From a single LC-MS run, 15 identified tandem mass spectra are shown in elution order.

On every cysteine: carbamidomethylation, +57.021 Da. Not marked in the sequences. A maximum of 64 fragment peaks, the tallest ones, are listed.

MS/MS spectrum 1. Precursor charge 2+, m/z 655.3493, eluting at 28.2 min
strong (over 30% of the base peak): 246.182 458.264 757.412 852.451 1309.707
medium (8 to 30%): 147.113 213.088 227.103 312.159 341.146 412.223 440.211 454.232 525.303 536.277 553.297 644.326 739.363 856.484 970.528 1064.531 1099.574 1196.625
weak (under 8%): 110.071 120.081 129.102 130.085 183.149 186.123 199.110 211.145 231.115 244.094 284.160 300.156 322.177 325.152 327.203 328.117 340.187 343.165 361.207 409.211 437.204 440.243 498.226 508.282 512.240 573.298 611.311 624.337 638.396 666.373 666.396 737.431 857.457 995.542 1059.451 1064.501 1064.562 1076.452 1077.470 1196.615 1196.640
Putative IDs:
1) LPENVIADPDVK [0.99]
Modified residues: none | Monoisotopic mass: 1308.6925 Da
Ions assigned:
1309.707 parent
458.264 y(4)
757.412 y(7)
246.182 y(2)
852.451 b(8)
644.326 y(6)
341.146 internal-PEN
553.297 b(5)
1099.574 y(10)
970.528 y(9)
525.303 a(5)
213.088 internal-DP
312.159 internal-PDV
227.103 internal-PE
454.232 b(4)
1064.531 b(10)
856.484 y(8)
536.277 b(5)-17
147.113 y(1)
340.187 b(3)
129.102 y(1)-18
573.298 y(5)
183.149 a(2)
361.207 y(3)
211.145 b(2)
130.085 y(1)-17
624.337 internal-PENVIA
328.117 internal-DPD
199.110 internal-PE-28
437.204 b(4)-17
440.243 y(4)-18
244.094 internal-EN
343.165 internal-ENV
325.152 internal-ENV-18
327.203 internal-NVI
666.373 b(6)
300.156 internal-IAD
1196.615 y(11)
322.177 b(3)-18
737.431 b(7)

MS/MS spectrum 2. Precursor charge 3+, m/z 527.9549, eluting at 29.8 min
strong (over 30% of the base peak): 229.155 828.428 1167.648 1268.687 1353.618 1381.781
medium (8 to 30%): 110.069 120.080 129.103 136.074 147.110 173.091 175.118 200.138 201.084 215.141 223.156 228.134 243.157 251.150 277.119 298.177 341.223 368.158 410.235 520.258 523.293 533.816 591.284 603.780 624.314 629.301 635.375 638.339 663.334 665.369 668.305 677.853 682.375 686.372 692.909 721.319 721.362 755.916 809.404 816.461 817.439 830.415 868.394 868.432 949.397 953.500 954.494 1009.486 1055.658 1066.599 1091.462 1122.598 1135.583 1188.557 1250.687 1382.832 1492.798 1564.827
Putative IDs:
1) AEITTLHDQIEALK [0.99]
Modified residues: none | Monoisotopic mass: 1580.8410 Da
Ions assigned:
1381.781 y(12)
1268.687 y(11)
1167.648 y(10)
201.084 b(2)
173.091 a(2)
1492.798 y(13)-18
1066.599 y(9)
110.069 H immonium
1250.687 y(11)-18
129.103 y(1)-18
682.375 y(12)-18^2+
755.916 y(13)^2+
1009.486 b(9)
816.461 y(7)
1122.598 b(10)
953.500 y(8)

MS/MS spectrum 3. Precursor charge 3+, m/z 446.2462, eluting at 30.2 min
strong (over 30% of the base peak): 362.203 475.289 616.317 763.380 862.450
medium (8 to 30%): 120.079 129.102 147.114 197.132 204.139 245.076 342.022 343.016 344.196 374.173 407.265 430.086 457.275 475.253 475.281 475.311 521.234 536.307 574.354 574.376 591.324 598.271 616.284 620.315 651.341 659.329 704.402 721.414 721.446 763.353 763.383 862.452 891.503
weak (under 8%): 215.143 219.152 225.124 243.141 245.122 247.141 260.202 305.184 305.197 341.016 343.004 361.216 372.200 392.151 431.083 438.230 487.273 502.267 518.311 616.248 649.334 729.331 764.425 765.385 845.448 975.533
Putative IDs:
1) NKPFEFVIGTGK [0.99]
Modified residues: none | Monoisotopic mass: 1335.7187 Da
Ions assigned:
475.289 y(5)
362.203 y(4)
763.380 b(6)
616.317 b(5)
862.450 b(7)
574.354 y(6)
374.173 internal-PFE
344.196 y(4)-18
120.079 F immonium
457.275 y(5)-18
147.114 y(1)
620.315 internal-PFEFV
129.102 y(1)-18
704.402 y(7)-17
721.414 y(7)
975.533 b(8)
243.141 b(2)
487.273 b(4)
361.216 y(7)^2+
502.267 internal-KPFE
305.184 y(3)

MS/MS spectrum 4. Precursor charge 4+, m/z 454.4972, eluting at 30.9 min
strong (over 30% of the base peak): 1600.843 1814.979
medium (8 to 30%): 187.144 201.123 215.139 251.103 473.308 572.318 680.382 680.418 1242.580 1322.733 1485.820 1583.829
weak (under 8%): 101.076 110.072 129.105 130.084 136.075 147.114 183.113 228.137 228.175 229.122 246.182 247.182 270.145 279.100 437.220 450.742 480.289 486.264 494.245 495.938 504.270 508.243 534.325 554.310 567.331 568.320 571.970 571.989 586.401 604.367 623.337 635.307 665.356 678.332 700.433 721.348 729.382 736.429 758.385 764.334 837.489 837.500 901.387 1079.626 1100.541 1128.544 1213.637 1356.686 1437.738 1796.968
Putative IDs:
1) TLDYDKLEHNLNIVK [0.99]
Modified residues: none | Monoisotopic mass: 1813.9574 Da
Ions assigned:
1814.979 parent
1600.843 y(13)
187.144 a(2)
1322.733 y(11)
1485.820 y(12)
473.308 y(4)
1583.829 y(13)-17
215.139 b(2)
586.401 y(5)
700.433 y(6)
246.182 y(2)
604.367 y(10)^2+
130.084 y(1)-17
571.970 y(14)^3+
495.938 y(12)^3+
147.114 y(1)
136.075 Y immonium
837.489 y(7)
1079.626 y(9)
110.072 H immonium

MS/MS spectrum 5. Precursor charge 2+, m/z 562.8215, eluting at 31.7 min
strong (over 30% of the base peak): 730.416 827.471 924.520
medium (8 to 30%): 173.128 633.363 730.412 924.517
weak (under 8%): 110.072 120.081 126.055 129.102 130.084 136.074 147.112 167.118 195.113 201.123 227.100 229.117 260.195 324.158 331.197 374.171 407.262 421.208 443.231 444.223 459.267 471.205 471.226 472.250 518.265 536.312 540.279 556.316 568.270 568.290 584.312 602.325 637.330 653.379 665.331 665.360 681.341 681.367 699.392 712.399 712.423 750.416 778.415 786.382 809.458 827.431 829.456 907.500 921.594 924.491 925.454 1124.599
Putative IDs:
1) SLPPPPEFIK [0.99]
Modified residues: none | Monoisotopic mass: 1123.6277 Da
Ions assigned:
924.520 y(8)
827.471 y(7)
633.363 y(5)
173.128 a(2)
730.412 y(6)
471.226 internal-PPEF
374.171 internal-PEF
665.331 internal-PPPPEF
120.081 F immonium
201.123 b(2)
147.112 y(1)
195.113 internal-PP
129.102 y(1)-18
130.084 y(1)-17
260.195 y(2)
227.100 internal-PE
407.262 y(3)
421.208 internal-PPPE
167.118 internal-PP-28
712.399 y(6)-18
809.458 y(7)-18
907.500 y(8)-17
536.312 y(4)

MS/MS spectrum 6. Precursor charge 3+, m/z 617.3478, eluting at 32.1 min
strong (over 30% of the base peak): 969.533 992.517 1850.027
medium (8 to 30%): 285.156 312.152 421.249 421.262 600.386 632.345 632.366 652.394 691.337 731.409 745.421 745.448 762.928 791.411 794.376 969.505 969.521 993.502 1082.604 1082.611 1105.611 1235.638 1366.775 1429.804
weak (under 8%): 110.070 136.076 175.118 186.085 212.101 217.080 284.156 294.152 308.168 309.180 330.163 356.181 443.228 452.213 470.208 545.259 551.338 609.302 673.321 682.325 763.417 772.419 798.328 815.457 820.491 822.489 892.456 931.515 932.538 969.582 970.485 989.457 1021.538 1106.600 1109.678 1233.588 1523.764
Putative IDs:
1) HGLIPNLIGDGYTVKPR [0.90]
Modified residues: none | Monoisotopic mass: 1849.0210 Da
Ions assigned:
1850.027 parent
992.517 y(9)
632.345 b(6)
1105.611 y(10)
745.448 b(7)
421.262 b(4)
421.249 b(8)-17^2+
600.386 y(5)
762.928 y(14)-18^2+
1429.804 y(13)
136.076 Y immonium
308.168 b(3)
175.118 y(1)
763.417 y(14)-17^2+
110.070 H immonium

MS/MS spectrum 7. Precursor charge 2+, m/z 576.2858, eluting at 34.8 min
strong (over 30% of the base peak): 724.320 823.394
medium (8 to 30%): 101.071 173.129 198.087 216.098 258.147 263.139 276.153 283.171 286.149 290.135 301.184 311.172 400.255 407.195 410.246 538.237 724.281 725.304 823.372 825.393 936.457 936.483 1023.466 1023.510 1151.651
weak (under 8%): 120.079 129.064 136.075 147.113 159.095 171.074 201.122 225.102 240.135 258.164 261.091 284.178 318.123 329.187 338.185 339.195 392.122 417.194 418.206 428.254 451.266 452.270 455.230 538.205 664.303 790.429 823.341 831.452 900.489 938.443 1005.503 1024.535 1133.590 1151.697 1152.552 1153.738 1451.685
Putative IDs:
1) GASLVWMMEK [0.99]
Modified residues: none | Monoisotopic mass: 1150.5515 Da
Ions assigned:
724.320 y(5)
823.394 y(6)
538.237 y(4)
407.195 y(3)
216.098 b(3)
311.172 b(4)-18
1023.510 y(8)
173.129 internal-SL-28
276.153 y(2)
198.087 b(3)-18
936.457 y(7)
410.246 b(5)-18
400.255 a(5)
101.071 a(2)
258.147 y(2)-18
329.187 b(4)
428.254 b(5)
129.064 b(2)
201.122 internal-SL
261.091 internal-ME
147.113 y(1)
417.194 internal-VWM
1005.503 y(8)-18

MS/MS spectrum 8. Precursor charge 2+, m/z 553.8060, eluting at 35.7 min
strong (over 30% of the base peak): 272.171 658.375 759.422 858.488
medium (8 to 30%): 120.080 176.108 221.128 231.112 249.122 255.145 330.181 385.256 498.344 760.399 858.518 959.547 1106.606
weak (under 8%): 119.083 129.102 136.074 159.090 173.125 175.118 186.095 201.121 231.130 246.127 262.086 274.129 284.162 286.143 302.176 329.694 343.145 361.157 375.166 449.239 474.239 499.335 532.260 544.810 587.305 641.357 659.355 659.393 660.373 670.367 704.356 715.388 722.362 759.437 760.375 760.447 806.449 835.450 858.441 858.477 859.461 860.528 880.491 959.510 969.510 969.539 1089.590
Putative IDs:
1) FTVTCLIPR [0.99]
Modified residues: only the fixed ones | Monoisotopic mass: 1105.5954 Da
Ions assigned:
759.422 y(6)
858.488 y(7)
272.171 y(2)
658.375 y(5)
231.112 b(2)-18
221.128 a(2)
249.122 b(2)
1106.606 parent
120.080 F immonium
498.344 y(4)
959.547 y(8)
330.181 b(3)-18
385.256 y(3)
255.145 y(2)-17
544.810 parent-18^2+
262.086 internal-TC
449.239 b(4)
343.145 internal-VTC-18
835.450 b(7)
704.356 b(6)-18
175.118 y(1)
474.239 internal-VTCL
722.362 b(6)
361.157 internal-VTC
641.357 y(5)-17
329.694 y(5)^2+

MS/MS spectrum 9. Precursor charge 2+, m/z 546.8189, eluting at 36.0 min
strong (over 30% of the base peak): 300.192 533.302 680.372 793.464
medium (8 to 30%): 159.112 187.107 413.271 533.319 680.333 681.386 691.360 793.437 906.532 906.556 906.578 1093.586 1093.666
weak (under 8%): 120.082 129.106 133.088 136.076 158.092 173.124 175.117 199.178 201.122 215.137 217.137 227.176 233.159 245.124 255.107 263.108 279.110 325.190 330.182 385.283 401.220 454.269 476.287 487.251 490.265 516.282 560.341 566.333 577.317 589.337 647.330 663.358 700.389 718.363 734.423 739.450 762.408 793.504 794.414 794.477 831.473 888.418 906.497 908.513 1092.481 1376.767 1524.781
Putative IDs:
1) SVLLFGTISR [0.90]
Modified residues: none | Monoisotopic mass: 1091.6339 Da
Ions assigned:
680.372 y(6)
533.302 y(5)
300.192 b(3)
793.464 y(7)
906.532 y(8)
187.107 b(2)
159.112 a(2)
413.271 b(4)
199.178 internal-LL-28
201.122 internal-IS
245.124 y(2)-17
120.082 F immonium
227.176 internal-LL
175.117 y(1)
476.287 y(4)
516.282 y(5)-17
560.341 b(5)
700.389 b(7)-18
663.358 y(6)-17
215.137 internal-TI
158.092 y(1)-17

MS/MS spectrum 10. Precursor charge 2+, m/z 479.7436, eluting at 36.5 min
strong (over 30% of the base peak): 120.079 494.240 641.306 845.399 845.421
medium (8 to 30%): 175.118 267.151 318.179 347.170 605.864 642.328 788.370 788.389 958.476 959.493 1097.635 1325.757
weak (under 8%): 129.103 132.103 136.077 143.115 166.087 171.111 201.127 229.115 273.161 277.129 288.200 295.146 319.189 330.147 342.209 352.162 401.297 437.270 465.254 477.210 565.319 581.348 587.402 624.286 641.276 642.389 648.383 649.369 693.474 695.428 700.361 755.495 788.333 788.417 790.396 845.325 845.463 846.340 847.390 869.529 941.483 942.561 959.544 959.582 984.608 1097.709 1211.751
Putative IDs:
1) IGFFFGDR [0.99]
Modified residues: none | Monoisotopic mass: 957.4709 Da
Ions assigned:
845.399 y(7)
641.306 y(5)
494.240 y(4)
120.079 F immonium
788.370 y(6)
347.170 y(3)
958.476 parent
175.118 y(1)
267.151 internal-FF-28
318.179 b(3)
171.111 b(2)
477.210 y(4)-17
465.254 b(4)
624.286 y(5)-17
295.146 internal-FF
330.147 y(3)-17

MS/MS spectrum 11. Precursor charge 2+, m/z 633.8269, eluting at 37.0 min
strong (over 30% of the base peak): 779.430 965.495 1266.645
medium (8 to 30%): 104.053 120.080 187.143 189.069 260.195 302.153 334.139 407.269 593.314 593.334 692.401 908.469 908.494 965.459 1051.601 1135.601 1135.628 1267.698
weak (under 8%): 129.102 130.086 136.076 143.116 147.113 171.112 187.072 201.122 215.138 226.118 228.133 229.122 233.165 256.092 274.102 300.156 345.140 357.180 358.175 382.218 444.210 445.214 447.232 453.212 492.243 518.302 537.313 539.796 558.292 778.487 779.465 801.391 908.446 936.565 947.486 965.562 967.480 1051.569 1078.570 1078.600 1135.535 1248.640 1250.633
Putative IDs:
1) MGLGESVGEFLK [0.99]
Modified residues: none | Monoisotopic mass: 1265.6326 Da
Ions assigned:
965.495 y(9)
779.430 y(7)
1266.645 parent
1135.601 y(11)
593.334 y(5)
407.269 y(3)
189.069 b(2)
104.053 M immonium
120.080 F immonium
302.153 b(3)
692.401 y(6)
334.139 internal-GEF
908.469 y(8)
260.195 y(2)
129.102 y(1)-18
1078.570 y(10)
147.113 y(1)
256.092 internal-GES-18
143.116 internal-GL-28
947.486 y(9)-18
187.072 internal-GE
539.796 y(10)^2+
300.156 internal-LGE
171.112 internal-GL
228.133 internal-GLG
130.086 y(1)-17
274.102 internal-GES
357.180 internal-GLGE
518.302 y(4)-18

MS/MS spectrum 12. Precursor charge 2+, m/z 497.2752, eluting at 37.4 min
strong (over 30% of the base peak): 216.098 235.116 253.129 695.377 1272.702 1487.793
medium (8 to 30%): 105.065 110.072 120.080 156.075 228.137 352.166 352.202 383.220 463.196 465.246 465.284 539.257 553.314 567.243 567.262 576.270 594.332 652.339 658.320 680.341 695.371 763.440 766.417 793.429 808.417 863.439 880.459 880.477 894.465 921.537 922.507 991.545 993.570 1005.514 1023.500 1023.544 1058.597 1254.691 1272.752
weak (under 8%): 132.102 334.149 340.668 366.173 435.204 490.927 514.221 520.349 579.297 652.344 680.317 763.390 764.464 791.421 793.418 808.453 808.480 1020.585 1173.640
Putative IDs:
1) INMDLFLK [0.90]
Modified residues: none | Monoisotopic mass: 992.5365 Da
Ions assigned:
766.417 y(6)
880.459 y(7)
863.439 y(7)-17
120.080 F immonium
228.137 b(2)
520.349 y(4)

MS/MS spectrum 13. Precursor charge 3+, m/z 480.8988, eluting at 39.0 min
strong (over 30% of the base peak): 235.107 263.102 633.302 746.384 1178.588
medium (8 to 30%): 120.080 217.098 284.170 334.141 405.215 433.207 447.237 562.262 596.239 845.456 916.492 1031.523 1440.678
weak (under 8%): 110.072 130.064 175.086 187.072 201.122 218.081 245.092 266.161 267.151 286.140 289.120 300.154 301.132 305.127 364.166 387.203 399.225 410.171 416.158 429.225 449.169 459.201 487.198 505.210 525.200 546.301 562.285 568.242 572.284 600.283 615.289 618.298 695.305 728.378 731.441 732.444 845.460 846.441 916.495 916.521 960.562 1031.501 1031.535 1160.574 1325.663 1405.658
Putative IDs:
1) DFFDAVIADYHK [0.99]
Modified residues: none | Monoisotopic mass: 1439.6721 Da
Ions assigned:
235.107 a(2)
1178.588 y(10)
746.384 y(6)
633.302 y(5)
263.102 b(2)
334.141 internal-FDA
120.080 F immonium
1031.523 y(9)
1440.678 parent
447.237 y(3)
845.456 y(7)
916.492 y(8)
562.262 y(4)
284.170 y(2)
433.207 internal-FDAV
596.239 b(5)
286.140 internal-DAV
301.132 internal-YH
110.072 H immonium
266.161 y(2)-18
487.198 internal-ADYH
410.171 b(3)
695.305 b(6)
615.289 y(5)-18
728.378 y(6)-18
525.200 b(4)
399.225 internal-DAVI
1325.663 y(11)
245.092 b(2)-18
187.072 internal-DA
416.158 internal-DYH
568.242 a(5)
1160.574 y(10)-18
300.154 internal-IAD
429.225 y(3)-18

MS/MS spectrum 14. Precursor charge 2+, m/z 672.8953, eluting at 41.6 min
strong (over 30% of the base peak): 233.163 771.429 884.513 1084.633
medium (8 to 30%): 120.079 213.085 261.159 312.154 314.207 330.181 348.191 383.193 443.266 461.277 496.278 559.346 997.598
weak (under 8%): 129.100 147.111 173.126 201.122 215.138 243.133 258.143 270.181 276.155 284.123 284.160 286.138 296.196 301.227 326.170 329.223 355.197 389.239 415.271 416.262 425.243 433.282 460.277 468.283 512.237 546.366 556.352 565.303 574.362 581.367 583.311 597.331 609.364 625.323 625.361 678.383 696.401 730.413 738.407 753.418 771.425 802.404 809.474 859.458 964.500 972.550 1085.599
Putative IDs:
1) FISLLPDVAIEK [0.99]
Modified residues: none | Monoisotopic mass: 1343.7701 Da
Ions assigned:
1084.633 y(10)
233.163 a(2)
884.513 y(8)
383.193 internal-PDVA
120.079 F immonium
261.159 b(2)
330.181 b(3)-18
312.154 internal-PDV
443.266 b(4)-18
348.191 b(3)
496.278 internal-PDVAI
461.277 b(4)
997.598 y(9)
559.346 y(5)
213.085 internal-PD
314.207 internal-ISL
460.277 y(4)
625.323 internal-PDVAIE
389.239 y(3)
201.122 internal-IS
296.196 internal-ISL-18
574.362 b(5)
433.282 a(4)
276.155 y(2)
258.143 y(2)-18
546.366 a(5)
556.352 b(5)-18
326.170 internal-LPD
753.418 y(7)-18
286.138 internal-DVA
771.425 y(7)
147.111 y(1)
215.138 internal-IE-28
243.133 internal-IE

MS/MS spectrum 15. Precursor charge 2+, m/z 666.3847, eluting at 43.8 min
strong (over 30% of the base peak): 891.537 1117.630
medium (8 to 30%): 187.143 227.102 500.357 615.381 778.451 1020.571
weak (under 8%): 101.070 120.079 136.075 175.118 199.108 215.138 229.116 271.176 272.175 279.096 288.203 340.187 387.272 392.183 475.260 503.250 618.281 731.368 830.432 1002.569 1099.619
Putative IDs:
1) TLPELYDLVLR [0.99]
Modified residues: none | Monoisotopic mass: 1330.7497 Da
Ions assigned:
1117.630 y(9)
891.537 y(7)
1020.571 y(8)
778.451 y(6)
227.102 internal-PE
500.357 y(4)
187.143 a(2)
615.381 y(5)
340.187 internal-LPE
199.108 internal-PE-28
215.138 b(2)
392.183 internal-LYD
618.281 internal-PELYD
1002.569 y(8)-18
175.118 y(1)
387.272 y(3)
288.203 y(2)
136.075 Y immonium
271.176 y(2)-17
503.250 internal-PELY
1099.619 y(9)-18
279.096 internal-YD

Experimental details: Sample origin: Schistosoma haematobium. First in-depth proteomic characterisation of Schistosoma haematobium extracts that interact with the host: adult excretory/secretory products, adult tegument, egg excretory/secretory products and soluble egg antigens. Adult ES, tegument and egg ES were fractionated by OFFGEL electrophoresis into 24 fractions per replicate, while soluble egg antigen samples were digested in solution; numbers of replicates differ between extracts. Conditions of this sample: strain: Egyptian strain. Protein digestion was performed with trypsin. Measurements were performed with TripleTOF 5600 as the instrument.